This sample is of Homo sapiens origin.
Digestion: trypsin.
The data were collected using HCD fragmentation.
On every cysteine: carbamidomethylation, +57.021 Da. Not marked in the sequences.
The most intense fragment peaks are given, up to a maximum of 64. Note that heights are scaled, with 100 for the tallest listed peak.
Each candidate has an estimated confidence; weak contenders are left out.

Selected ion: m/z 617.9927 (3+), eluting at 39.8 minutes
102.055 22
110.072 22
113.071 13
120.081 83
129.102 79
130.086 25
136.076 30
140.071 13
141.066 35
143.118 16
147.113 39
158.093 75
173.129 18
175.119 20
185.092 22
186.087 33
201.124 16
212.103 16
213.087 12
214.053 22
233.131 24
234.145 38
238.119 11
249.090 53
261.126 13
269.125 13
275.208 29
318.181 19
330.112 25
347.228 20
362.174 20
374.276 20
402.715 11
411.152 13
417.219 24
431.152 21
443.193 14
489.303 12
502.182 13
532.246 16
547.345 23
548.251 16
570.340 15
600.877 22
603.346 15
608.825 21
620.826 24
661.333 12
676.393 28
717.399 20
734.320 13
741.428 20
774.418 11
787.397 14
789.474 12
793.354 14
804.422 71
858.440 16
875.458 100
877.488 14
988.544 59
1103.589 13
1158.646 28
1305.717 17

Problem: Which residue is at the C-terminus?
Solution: Lysine, symbol K.

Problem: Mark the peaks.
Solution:
120.081 immonium F
129.102 y(1)-H2O
130.086 y(1)-NH3
147.113 y(1)
158.093 a(2)
186.087 b(2)
233.131 internal-M(+15.99)I-CO
249.090 internal-TM(+15.99)
261.126 internal-M(+15.99)I
269.125 b(3)-H2O
275.208 y(2)
318.181 internal-IFG
362.174 internal-TM(+15.99)I
374.276 y(3)
402.715 y(7)++
431.152 internal-SNND
489.303 y(4)
603.346 y(5)
734.320 b(7)-NH3
774.418 y(14)-H2O++
787.397 y(7)-NH3
804.422 y(7)
858.440 y(8)-NH3
875.458 y(8)
988.544 y(9)
1158.646 y(11)
1305.717 y(12)

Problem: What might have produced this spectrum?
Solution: NATM(+15.99)IFGILASNNDVKK 0.99